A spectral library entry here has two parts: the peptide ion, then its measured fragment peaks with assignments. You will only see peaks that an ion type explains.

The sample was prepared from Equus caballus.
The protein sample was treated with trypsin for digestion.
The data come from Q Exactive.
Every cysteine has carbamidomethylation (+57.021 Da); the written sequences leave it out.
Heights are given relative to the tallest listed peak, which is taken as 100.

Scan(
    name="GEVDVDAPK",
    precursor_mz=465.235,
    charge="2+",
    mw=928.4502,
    mz=np.array([102.056, 129.103, 130.087, 147.113, 159.077, 169.097, 187.072, 187.108, 215.103, 226.155, 244.166, 286.140, 315.204, 330.130, 401.167, 430.229, 529.299, 644.327, 743.393]),
    RelativeIntensity=np.array([37, 33, 13, 30, 79, 11, 67, 19, 26, 11, 100, 10, 28, 20, 15, 15, 24, 40, 21]),
    label=["imm E", "y1-H2O", "y1-NH3", "y1", "a2", "internal AP", "b2", "internal VD-CO", "internal VD", "y2-H2O", "y2", "b3", "y3", "internal DVD", "b4", "y4", "y5", "y6", "y7"]
)
Probability correct: 99%

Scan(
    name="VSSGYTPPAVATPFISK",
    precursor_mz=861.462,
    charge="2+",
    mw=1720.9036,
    mz=np.array([120.081, 129.102, 136.076, 147.113, 169.097, 171.113, 187.108, 199.108, 234.145, 245.129, 265.118, 266.150, 347.229, 358.213, 365.218, 395.157, 436.256, 537.303, 564.327, 591.351, 692.397, 763.434, 1030.594, 1109.630, 1127.646]),
    RelativeIntensity=np.array([26, 32, 83, 12, 20, 15, 14, 13, 28, 17, 17, 23, 15, 12, 29, 15, 16, 40, 88, 60, 26, 22, 22, 18, 100]),
    label=["imm F", "y1-H2O", "imm Y", "y1", "b2-H2O", "internal AV", "b2", "internal TP", "y2", "internal PF", "internal YT", "internal PPA", "y3", "internal PFI", "internal PPAV", "internal SSGY", "internal PPAVA", "internal PPAVAT", "y11 2+", "y5", "y6", "y7", "y10", "y11-H2O", "y11"]
)
Probability correct: 99%

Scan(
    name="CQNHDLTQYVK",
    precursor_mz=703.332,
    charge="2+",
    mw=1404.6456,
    mz=np.array([101.071, 110.072, 129.102, 130.087, 133.043, 136.076, 147.113, 228.171, 230.114, 246.181, 252.109, 253.093, 272.070, 289.097, 403.140, 409.245, 426.177, 490.205, 499.212, 638.199, 655.226, 694.818, 768.310, 851.346, 866.463, 869.357, 979.404, 980.395, 997.417, 1003.524, 1143.459, 1160.479]),
    RelativeIntensity=np.array([23, 20, 50, 49, 25, 100, 74, 6, 9, 31, 8, 7, 9, 22, 10, 15, 15, 10, 8, 10, 21, 6, 16, 17, 11, 15, 8, 11, 21, 7, 7, 11]),
    label=["imm Q", "imm H", "y1-H2O", "y1-NH3", "a1", "imm Y", "y1", "y2-H2O", "internal TQ", "y2", "internal NH", "internal HD", "b2-NH3", "b2", "b3", "y3", "b7-H2O 2+", "b8-H2O 2+", "b8 2+", "b5-NH3", "b5", "precursor-NH3 2+", "b6", "b7-H2O", "y7", "b7", "b8-H2O", "b8-NH3", "b8", "y8", "b9-NH3", "b9"]
)
Probability correct: 99%